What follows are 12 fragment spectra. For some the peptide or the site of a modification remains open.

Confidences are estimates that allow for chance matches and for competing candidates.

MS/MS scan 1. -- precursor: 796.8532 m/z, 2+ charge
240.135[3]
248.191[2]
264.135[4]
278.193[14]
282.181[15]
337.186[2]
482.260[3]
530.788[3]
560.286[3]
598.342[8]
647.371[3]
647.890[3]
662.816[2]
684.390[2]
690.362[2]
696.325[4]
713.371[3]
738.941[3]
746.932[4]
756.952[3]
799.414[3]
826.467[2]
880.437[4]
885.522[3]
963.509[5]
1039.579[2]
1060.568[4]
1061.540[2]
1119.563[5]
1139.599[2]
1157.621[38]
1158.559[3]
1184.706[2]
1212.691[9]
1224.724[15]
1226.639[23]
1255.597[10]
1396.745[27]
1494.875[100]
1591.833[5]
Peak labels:
- 240.14: b3-H3PO4
- 278.19: y2
- 337.19: b4-H3PO4
- 482.26: y9-H3PO4++
- 530.79: y10-H3PO4++
- 560.29: internal-PPHLD
- 598.34: y6-H3PO4
- 662.82: y12-H3PO4++
- 684.39: b7-H3PO4
- 696.33: y6
- 713.37: y7-H3PO4
- 799.41: b8-H3PO4
- 826.47: y8-H3PO4
- 963.51: y9-H3PO4
- 1060.57: y10-H3PO4
- 1157.62: y11-H3PO4
- 1158.56: y10
- 1255.60: y11
Ranked matches:
1. AVS(+79.97)PPHLDGPPS(+79.97)PR(+6.02): 0.99
Monoisotopic mass: 1591.6893 Da

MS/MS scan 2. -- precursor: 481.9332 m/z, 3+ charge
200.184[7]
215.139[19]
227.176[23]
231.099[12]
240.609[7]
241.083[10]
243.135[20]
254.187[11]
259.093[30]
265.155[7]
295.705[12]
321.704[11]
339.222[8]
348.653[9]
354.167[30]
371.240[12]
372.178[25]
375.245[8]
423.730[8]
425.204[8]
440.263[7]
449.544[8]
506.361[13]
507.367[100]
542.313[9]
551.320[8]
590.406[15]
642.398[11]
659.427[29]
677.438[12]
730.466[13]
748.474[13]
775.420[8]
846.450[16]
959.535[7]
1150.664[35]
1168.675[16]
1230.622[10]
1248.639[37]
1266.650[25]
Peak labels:
- 227.18: b2
- 254.19: y4++
- 295.71: y5-H3PO4++
- 339.22: y6-H3PO4++
- 354.17: internal-LEE-H2O
- 372.18: internal-LEE
- 423.73: y7++
- 507.37: y4
- 590.41: y5-H3PO4
- 677.44: y6-H3PO4
- 748.47: y7-H3PO4
- 775.42: y6
- 846.45: y7
- 959.54: y8
Ranked matches:
1. LLEELAST(+79.97)PPR(+6.02)K(+4.03): 0.90
Monoisotopic mass: 1442.7779 Da

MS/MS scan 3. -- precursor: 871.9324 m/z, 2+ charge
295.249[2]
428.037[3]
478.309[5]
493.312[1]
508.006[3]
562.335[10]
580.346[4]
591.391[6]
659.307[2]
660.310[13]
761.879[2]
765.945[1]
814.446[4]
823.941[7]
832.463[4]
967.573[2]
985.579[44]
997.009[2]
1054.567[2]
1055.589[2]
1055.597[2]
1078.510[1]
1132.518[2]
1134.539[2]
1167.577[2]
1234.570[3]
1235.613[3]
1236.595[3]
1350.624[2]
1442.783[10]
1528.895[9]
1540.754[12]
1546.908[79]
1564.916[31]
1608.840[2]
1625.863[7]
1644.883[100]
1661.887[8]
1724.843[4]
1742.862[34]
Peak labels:
- 295.25: b2
- 478.31: y4
- 493.31: b4-H3PO4
- 591.39: y5
- 660.31: b5-H3PO4
- 967.57: y9-H2O
- 985.58: y9
- 1167.58: b10-H3PO4
- 1350.62: y12-H3PO4
- 1742.86: parent
Ranked matches:
1. K(+4.03)R(+6.02)S(+79.97)ES(+79.97)PPAELPSLR(+6.02): 0.90
Monoisotopic mass: 1741.8506 Da

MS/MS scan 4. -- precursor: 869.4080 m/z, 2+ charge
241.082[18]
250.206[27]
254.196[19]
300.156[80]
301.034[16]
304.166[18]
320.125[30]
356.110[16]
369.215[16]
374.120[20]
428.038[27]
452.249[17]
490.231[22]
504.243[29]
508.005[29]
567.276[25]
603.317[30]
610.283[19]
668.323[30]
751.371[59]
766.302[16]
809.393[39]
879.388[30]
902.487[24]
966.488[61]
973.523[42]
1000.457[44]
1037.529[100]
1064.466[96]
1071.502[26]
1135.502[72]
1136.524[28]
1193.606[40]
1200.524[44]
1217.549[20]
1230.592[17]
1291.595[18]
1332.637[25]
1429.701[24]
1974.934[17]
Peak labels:
- 300.16: b3
- 304.17: internal-FGV
- 320.13: internal-DFG
- 369.22: y3
- 452.25: y4-H3PO4
- 504.24: b5
- 567.28: y5-H3PO4
- 603.32: b6
- 668.32: y6-H3PO4
- 766.30: y6
- 879.39: y7
- 966.49: y9-H3PO4
- 1037.53: y10-H3PO4
- 1064.47: y9
- 1071.50: y10-CH4SO
- 1135.50: y10
- 1193.61: y12-H3PO4
- 1217.55: y11-NH3
- 1291.60: y12
Ranked matches:
1. LADFGVAGQLTDT(+79.97)M(+15.99)AK(+4.03): 0.95
2. LADFGVAGQLT(+79.97)DTM(+15.99)AK(+4.03): 0.05
Positional isomers that this scan does not fully resolve.
Monoisotopic mass: 1736.7994 Da

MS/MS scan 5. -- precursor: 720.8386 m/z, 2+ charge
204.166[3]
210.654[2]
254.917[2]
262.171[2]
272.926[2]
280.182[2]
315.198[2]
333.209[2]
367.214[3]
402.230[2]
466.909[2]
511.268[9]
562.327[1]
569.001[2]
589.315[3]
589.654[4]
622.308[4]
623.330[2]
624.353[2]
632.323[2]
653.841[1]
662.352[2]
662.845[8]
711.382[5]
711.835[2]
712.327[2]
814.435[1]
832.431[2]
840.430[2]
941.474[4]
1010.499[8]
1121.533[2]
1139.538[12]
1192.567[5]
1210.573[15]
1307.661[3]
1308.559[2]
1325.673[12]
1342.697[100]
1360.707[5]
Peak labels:
- 204.17: b2
- 262.17: y2-H2O
- 280.18: y2
- 315.20: b3-H2O
- 333.21: b3
- 367.21: y3
- 402.23: b4-H3PO4
- 511.27: y5
- 624.35: y6
- 632.32: b6-H3PO4
- 711.38: y7
- 711.84: parent-H2O++
- 712.33: parent-NH3++
- 832.43: b8-H3PO4
- 840.43: y8
- 941.47: y9
- 1010.50: y10-H3PO4
- 1139.54: y11-H3PO4
- 1192.57: b12-H3PO4
- 1210.57: y12-H3PO4
- 1308.56: y12
Ranked matches:
1. K(+4.03)AES(+79.97)TESIGSSEK(+4.03): 0.95
Monoisotopic mass: 1439.6632 Da

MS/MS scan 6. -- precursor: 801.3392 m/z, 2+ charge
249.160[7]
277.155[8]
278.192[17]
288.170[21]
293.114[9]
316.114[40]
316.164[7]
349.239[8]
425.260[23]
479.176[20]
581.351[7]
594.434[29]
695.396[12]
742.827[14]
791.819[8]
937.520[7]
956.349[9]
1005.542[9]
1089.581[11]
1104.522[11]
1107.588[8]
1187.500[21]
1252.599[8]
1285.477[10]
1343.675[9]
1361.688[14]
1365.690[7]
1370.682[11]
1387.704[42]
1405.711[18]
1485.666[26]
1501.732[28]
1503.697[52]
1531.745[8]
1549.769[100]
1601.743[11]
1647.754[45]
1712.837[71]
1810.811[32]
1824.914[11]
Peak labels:
- 278.19: y2
- 425.26: y3
- 581.35: y5
- 695.40: y6
- 937.52: y8
- 1104.52: y9
- 1107.59: y10-H3PO4
Ranked matches:
1. S(+79.97)QTTS(+79.97)LENGVFPR(+6.02): 0.70
2. SQT(+79.97)TS(+79.97)LENGVFPR(+6.02): 0.15
Positional isomers that this scan does not fully resolve.

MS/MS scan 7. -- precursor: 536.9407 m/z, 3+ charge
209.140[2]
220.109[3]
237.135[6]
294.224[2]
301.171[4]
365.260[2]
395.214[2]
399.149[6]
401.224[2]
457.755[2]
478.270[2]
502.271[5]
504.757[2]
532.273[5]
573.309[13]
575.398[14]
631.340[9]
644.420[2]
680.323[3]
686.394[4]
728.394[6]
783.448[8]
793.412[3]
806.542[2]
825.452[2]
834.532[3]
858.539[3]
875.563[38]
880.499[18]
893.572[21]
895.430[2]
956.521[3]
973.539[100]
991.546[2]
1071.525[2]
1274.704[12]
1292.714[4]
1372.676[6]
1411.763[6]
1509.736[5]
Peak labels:
- 209.14: a2
- 237.14: b2
- 401.22: y3
- 502.27: y4
- 573.31: y5
- 631.34: b5-H3PO4
- 686.39: y6
- 728.39: b6-H3PO4
- 783.45: y7
- 825.45: b7-H3PO4
- 880.50: y8
- 1274.70: y11-H3PO4
- 1372.68: y11
- 1411.76: y12-H3PO4
- 1509.74: y12
Ranked matches:
1. VHYR(+6.02)S(+79.97)PPLATGYR(+6.02): 0.99
Monoisotopic mass: 1607.8012 Da

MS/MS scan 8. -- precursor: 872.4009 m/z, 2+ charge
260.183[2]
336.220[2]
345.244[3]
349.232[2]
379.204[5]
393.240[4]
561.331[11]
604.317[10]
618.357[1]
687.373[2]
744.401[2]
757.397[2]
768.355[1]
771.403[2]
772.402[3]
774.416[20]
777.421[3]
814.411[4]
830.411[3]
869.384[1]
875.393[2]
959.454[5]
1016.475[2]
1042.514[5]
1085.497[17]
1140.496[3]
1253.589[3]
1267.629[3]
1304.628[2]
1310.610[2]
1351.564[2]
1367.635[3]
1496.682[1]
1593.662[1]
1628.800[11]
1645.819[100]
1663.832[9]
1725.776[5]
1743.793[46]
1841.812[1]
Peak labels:
- 336.22: y3
- 379.20: b3
- 393.24: y4
- 561.33: y6
- 604.32: b5
- 687.37: y8-H3PO4
- 830.41: b7
- 959.45: b8
- 1016.48: b9
- 1042.51: y11-H3PO4
- 1085.50: b10-H3PO4
- 1140.50: y11
- 1253.59: b12-H3PO4
- 1267.63: y13-H3PO4
- 1310.61: b13-H3PO4
- 1351.56: b12
- 1367.64: b14-H3PO4
- 1593.66: b15
- 1743.79: parent
Ranked matches:
1. R(+6.02)SEPQPEEGS(+79.97)PAGGQK(+4.03): 0.99
Monoisotopic mass: 1742.7870 Da

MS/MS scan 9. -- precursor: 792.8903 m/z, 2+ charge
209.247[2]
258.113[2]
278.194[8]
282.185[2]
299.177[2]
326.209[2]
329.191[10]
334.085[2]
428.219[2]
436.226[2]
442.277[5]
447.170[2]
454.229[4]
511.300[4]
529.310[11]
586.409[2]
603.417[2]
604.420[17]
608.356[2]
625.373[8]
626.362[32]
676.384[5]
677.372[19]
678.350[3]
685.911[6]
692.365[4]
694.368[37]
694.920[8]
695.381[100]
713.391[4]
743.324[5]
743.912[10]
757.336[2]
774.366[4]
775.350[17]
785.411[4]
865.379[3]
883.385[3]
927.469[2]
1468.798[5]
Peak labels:
- 299.18: b3
- 428.22: b4
- 604.42: y5
- 743.91: parent-H3PO4++
- 883.39: b8-H3PO4
- 927.47: y8-H3PO4
Ranked matches:
1. AVQEK(+4.03)S(+79.97)SS(+79.97)PPPR(+6.02)K(+4.03): 0.40
2. AVQEK(+4.03)SS(+79.97)S(+79.97)PPPR(+6.02)K(+4.03): 0.30
Positional isomers that this scan does not fully resolve.

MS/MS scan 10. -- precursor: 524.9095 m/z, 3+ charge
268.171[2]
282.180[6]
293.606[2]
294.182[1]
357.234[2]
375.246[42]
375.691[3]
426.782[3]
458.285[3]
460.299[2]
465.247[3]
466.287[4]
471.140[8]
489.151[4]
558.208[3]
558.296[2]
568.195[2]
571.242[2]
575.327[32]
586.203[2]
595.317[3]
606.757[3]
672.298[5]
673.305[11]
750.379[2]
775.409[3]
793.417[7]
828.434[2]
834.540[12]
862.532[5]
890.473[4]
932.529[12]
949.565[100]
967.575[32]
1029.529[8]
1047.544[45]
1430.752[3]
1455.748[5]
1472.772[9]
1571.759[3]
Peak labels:
- 268.17: y2
- 293.61: b5++
- 471.14: b4-H2O
- 489.15: b4
- 558.21: a5
- 568.20: b5-H2O
- 586.20: b5
- 595.32: y5
- 775.41: y7-H2O
- 793.42: y7
- 890.47: y8
Ranked matches:
1. HS(+79.97)PSPPPPTPTESR(+6.02): 0.75
2. HSPS(+79.97)PPPPTPTESR(+6.02): 0.10
Positional isomers that this scan does not fully resolve.

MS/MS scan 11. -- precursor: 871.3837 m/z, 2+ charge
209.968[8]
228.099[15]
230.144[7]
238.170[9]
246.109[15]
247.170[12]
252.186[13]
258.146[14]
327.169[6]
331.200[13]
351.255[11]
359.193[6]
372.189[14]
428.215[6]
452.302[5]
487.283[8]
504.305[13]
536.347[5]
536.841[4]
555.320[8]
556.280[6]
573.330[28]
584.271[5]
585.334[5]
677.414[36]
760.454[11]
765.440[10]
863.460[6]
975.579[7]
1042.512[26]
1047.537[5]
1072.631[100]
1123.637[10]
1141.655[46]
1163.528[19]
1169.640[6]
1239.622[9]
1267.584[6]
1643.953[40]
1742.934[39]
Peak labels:
- 228.10: b3-H2O
- 246.11: b3
- 252.19: y2
- 258.15: internal-SGL
- 327.17: internal-PTQ
- 331.20: a4
- 351.26: y3
- 359.19: b4
- 428.22: b5-H2O
- 677.41: y6
- 760.45: y7-H3PO4
- 1042.51: y9
Ranked matches:
1. TSGLSSS(+79.97)PST(+79.97)PTQVTK(+4.03): 0.60
2. TSGLS(+79.97)SSPST(+79.97)PTQVTK(+4.03): 0.15
3. TSGLSS(+79.97)SPST(+79.97)PTQVTK(+4.03): 0.15
Positional isomers that this scan does not fully resolve.

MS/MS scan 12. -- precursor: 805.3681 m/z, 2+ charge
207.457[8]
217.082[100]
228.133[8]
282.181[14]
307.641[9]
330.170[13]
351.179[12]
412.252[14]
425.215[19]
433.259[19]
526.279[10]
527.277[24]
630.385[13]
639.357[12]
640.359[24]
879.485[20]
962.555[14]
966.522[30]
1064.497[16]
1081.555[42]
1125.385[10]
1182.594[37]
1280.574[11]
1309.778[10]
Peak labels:
- 217.08: b2
- 330.17: b3
- 412.25: y3
- 527.28: y4
- 640.36: y5
- 879.49: y8-H3PO4
- 966.52: y9-H3PO4
- 1064.50: y9
- 1081.56: y10-H3PO4
- 1182.59: y11-H3PO4
- 1280.57: y11
Ranked matches:
1. SELTDSAS(+79.97)VLDNFK(+4.03): 0.85
2. SELTDS(+79.97)ASVLDNFK(+4.03): 0.15
Positional isomers that this scan does not fully resolve.
Monoisotopic mass: 1608.7222 Da

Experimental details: Sample source (organism): Homo sapiens. Cleavage enzyme: trypsin. Instrument: Q Exactive HF-X. Where isotope peaks gave a fragment's charge, it was converted to its singly charged m/z.